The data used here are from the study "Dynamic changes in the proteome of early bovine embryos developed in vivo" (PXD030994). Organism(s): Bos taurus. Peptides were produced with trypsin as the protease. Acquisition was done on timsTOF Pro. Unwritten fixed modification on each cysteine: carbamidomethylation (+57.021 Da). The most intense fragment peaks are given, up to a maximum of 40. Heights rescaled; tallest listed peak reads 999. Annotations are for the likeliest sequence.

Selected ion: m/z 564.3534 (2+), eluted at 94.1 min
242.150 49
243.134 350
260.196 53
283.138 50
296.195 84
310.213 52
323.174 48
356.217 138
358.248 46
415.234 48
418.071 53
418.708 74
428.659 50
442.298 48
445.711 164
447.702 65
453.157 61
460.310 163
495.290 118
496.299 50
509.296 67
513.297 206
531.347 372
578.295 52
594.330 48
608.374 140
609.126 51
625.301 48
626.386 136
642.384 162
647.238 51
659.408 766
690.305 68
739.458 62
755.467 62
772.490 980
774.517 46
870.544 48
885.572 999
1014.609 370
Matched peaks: [(242.15, "int(IQ)"), (243.13, "b2"), (260.20, "y2"), (356.22, "b3"), (442.30, "y4-H2O"), (460.31, "y4"), (531.35, "y5"), (642.38, "y6-NH3"), (659.41, "y6"), (755.47, "y7-NH3"), (772.49, "y7"), (885.57, "y8"), (1014.61, "y9")]
Candidate peptides: {"IEIIQATVIK": 0.99}
Chemical formula: C52H94N12O15
Calculated mass: 1126.6962 Da
Error: -3.5 ppm
Intensity explained: 69%
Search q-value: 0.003
Order not fixed by the main ion series: T7-V8, I9-K10